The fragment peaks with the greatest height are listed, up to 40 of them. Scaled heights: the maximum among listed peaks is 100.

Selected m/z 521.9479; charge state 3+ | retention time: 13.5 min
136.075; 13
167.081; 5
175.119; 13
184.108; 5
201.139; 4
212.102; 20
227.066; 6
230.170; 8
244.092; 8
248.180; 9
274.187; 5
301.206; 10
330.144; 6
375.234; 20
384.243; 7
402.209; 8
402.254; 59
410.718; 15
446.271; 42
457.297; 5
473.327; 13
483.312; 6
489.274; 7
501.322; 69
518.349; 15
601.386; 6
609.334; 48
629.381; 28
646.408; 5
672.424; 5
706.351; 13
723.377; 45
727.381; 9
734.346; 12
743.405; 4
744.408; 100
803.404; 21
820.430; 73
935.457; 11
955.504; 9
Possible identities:
- (tmt)-ATVQDPNYATVR (confident)
Modifications: a TMT 6/10/11-plex tag on the N-terminus
Matched intensity: 89%
From protein: NADH dehydrogenase [ubiquinone] flavoprotein 1, mitochondrial (CTHT_0040970, G0SA46)
Cleavage: one end was not made by the enzyme
Fragment assignments: 175.119: y1+ | 274.187: y2+ | 375.234: y3+ | 446.271: y4+ | 609.334: y5+ | 723.377: y6+ | 820.430: y7+ | 410.718: y7++ | 935.457: y8+ | 301.206: b1+ | 402.254: b2+ | 501.322: b3+ | 629.381: b4+ | 744.408: b5+ | 955.504: b7+ | 706.351: y6-NH3+ | 803.404: y7-NH3+ | 402.209: y7-NH3++ | 384.243: b2-H2O+ | 483.312: b3-H2O+ | 727.381: b5-NH3+ | 473.327: a3+ | 601.386: a4+ | 184.108: internal-PN-CO | 212.102: internal-PN | 244.092: internal-QD | 136.075: immonium Y | 230.170: tag ion

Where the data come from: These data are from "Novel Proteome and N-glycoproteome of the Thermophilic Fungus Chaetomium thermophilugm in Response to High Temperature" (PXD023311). The sample analysed here came from Thermochaetoides thermophila. Experimental condition: strain: CGMCC 3.17990; material: mycelium; medium: CCM medium; time: 3 days growth; temperature: 30, 50 and 55 °C mixed in one TMT set; fraction: 16. Cleaved with trypsin. The instrument was Q Exactive Plus, and the fragmentation method was HCD.